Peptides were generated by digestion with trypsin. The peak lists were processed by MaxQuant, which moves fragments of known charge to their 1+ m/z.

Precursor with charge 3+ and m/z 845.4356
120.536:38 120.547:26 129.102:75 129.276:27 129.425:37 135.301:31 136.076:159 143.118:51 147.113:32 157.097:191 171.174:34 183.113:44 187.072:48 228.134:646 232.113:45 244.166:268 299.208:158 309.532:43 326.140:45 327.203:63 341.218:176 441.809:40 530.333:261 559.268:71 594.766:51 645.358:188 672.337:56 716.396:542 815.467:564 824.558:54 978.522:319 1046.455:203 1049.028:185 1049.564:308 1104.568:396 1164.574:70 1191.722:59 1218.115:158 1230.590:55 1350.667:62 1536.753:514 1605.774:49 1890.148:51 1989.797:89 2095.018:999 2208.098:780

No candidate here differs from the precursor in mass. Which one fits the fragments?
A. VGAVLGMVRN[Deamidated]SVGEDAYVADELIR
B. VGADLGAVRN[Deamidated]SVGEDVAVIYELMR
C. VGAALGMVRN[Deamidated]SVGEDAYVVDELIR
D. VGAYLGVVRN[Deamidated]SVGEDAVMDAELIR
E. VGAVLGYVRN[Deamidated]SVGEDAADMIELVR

A - VGAVLGMVRN[Deamidated]SVGEDAYVADELIR. b and y ions with a match: 14 for A, 3 for B, 5 for C, 5 for D and 7 for E.

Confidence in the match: 90%
Peak identities: a(2)+ (129.102); imm Y (136.076); b(2)+ (157.097); int. GE (187.072); b(3)+ (228.134); a(4)+ (299.208); b(4)+ (327.203); int. GAVL (341.218); y(4)+ (530.333); y(5)+ (645.358); y(6)+ (716.396); y(7)+ (815.467); y(8)+ (978.522); y(9)+ (1049.564); y(23)++ (1218.115); y(12)+ (1350.667); y(14)+ (1536.753); y(19)+ (2095.018); y(20)+ (2208.098)